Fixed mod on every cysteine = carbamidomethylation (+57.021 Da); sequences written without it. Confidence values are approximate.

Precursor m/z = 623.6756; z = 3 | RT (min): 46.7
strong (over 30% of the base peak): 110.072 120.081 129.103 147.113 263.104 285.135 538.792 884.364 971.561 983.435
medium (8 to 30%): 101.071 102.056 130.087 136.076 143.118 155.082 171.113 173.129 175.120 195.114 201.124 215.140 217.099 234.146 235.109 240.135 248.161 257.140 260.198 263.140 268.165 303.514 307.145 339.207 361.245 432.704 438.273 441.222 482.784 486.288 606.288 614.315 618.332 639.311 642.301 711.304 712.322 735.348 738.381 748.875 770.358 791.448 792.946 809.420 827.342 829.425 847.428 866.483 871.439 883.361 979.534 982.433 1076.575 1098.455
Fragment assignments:
m/z 101.07: imm(Q)
m/z 102.06: imm(E)
m/z 110.07: imm(H)
m/z 120.08: imm(F)
m/z 129.10: y1-H2O
m/z 130.09: y1-NH3
m/z 147.11: y1
m/z 257.14: a2
m/z 260.20: y2
m/z 285.14: b2
m/z 441.22: b4
m/z 486.29: y8 2+
m/z 642.30: b6
m/z 748.88: b13 2+
m/z 770.36: b7
m/z 792.95: y14 2+
m/z 866.48: y15 2+
m/z 971.56: y8
Assignment: HFGVSNQKPMQIELLK
P(correct): 99%
Lower-ranked matches: nothing close
Molecular formula: C84H137N23O23S; Calculated monoisotopic mass: 1867.9978 Da; Explained intensity: 41%; Backbone bonds with an ion: 9 of 15; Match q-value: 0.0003; Precursor neutral mass: 1868.005 Da; Residues whose order the peaks leave open: G3-V4, S5-N6, P9-E13

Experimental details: organism=Cohnella sp. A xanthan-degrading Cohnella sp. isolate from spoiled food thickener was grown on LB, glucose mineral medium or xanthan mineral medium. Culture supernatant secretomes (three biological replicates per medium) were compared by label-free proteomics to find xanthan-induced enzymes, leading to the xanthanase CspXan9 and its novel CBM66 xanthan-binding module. For digestion, trypsin was used. The spectra come from Q Exactive HF, and fragmentation was by HCD.